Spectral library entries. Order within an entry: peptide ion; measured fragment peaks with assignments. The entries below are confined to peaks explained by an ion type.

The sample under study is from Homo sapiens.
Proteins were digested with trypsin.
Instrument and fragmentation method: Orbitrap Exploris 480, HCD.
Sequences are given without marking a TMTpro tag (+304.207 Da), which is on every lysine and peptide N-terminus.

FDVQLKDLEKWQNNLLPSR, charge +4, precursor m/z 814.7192
359.204  999 (y3); 567.309  605 (b2); 175.119  473 (y1); 305.215  423 (intact tag); 1127.595  346 (y9);
342.178  340 (y3-NH3); 120.081  318 (imm F); 794.437  265 (b4); 472.288  249 (y4); 941.518  248 (y8);
452.283  220 (b1); 666.378  214 (b3); 727.928  203 (b7^2); 907.520  127 (b5); 699.415  125 (y6);
159.092  120 (imm W); 901.517  101 (y12^2); 585.372  96 (y5); 784.472  83 (b8^2); 1688.939  83 (y11);
710.431  75 (b10^3); 245.125  73 (y2-NH3); 1802.037  70 (y12); 1559.898  70 (y10); 455.261  69 (y4-NH3);
1917.058  68 (y13); 424.288  65 (a1); 924.484  64 (y8-NH3); 185.092  63 (internal PS); 112.087  59 (imm R-NH3);
780.453  57 (y10^2)
Probability: 99%

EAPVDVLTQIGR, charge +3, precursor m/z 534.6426
505.294  999 (b2); 816.442  440 (b5); 574.330  413 (y5); 434.257  377 (b1); 687.415  266 (y6);
312.155  222 (internal PVD); 305.215  219 (intact tag); 175.119  194 (y1); 230.114  144 (internal TQ); 901.510  141 (y8);
345.224  103 (y3); 232.141  102 (y2); 406.263  86 (a1); 158.092  77 (y1-NH3); 169.134  74 (internal PV-CO);
473.283  73 (y4); 477.299  72 (a2); 215.114  70 (y2-NH3); 187.108  64 (internal VD-CO); 786.484  63 (y7);
197.129  59 (internal PV); 915.510  50 (b6); 112.087  47 (imm R-NH3); 669.405  45 (y6-H2O); 456.256  42 (y4-NH3);
673.421  41 (a4); 215.103  37 (internal VD); 701.415  35 (b4); 557.304  34 (y5-NH3); 328.199  31 (y3-NH3)
Probability: 99%

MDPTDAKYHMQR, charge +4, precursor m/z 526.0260
110.071  999 (imm H); 175.119  762 (y1); 551.282  732 (b2); 305.215  583 (intact tag); 136.076  442 (imm Y);
434.218  217 (y3); 436.255  190 (b1); 571.277  183 (y4); 734.340  144 (y5); 112.087  133 (imm R-NH3);
158.092  128 (y1-NH3); 303.178  77 (y2); 171.113  77 (internal PT-CO); 217.082  69 (internal TD); 286.142  69 (y4^2);
199.108  68 (internal PT); 676.857  58 (y8^2); 619.342  57 (y7^2); 891.439  57 (b10-NH3^2); 314.135  52 (internal DPT);
408.260  52 (a1)
Probability: 99%